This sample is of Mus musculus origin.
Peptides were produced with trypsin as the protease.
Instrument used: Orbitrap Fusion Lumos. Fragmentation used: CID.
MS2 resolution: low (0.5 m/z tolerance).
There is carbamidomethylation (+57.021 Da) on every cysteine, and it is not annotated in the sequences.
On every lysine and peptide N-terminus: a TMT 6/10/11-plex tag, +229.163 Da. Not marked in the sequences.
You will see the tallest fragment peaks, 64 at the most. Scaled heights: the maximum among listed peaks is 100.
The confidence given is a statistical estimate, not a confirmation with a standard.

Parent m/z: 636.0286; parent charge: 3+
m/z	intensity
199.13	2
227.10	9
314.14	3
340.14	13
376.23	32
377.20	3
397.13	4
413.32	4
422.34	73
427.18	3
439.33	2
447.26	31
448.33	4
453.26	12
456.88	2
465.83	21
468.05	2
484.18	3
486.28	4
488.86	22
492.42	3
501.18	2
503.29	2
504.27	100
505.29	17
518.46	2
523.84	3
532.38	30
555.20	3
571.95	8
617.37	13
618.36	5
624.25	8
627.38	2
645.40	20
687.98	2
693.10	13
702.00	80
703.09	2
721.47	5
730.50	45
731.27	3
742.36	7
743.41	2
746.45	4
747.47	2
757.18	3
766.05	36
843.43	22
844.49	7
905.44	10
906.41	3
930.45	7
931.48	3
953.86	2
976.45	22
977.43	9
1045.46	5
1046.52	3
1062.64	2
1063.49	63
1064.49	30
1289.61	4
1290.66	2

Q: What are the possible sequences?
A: LVADNYASPELGAK
Probability correct: 99%
Other candidates: -

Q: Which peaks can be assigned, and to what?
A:
376.23: y(1)
447.26: y(2)
504.27: y(3)
617.37: y(4)
746.45: y(5)
843.43: y(6)
422.34: y(6) 2+
930.45: y(7)
465.83: y(7) 2+
742.36: b(5)
905.44: b(6)
453.26: b(6) 2+
976.45: b(7)
488.86: b(7) 2+
1063.49: b(8)
532.38: b(8) 2+
1289.61: b(10)
645.40: b(10) 2+
702.00: b(11) 2+
730.50: b(12) 2+
766.05: b(13) 2+
486.28: y(3)-H2O
456.88: y(7)-H2O 2+
492.42: y(8)-H2O 2+
1045.46: b(8)-H2O
571.95: b(9)-H2O 2+
693.10: b(11)-H2O 2+
721.47: b(12)-H2O 2+
377.20: y(1) 13C
448.33: y(2) 13C
505.29: y(3) 13C
618.36: y(4) 13C
743.41: b(5) 13C
747.47: y(5) 13C
844.49: y(6) 13C
906.41: b(6) 13C
931.48: y(7) 13C
977.43: b(7) 13C
1064.49: b(8) 13C
1290.66: b(10) 13C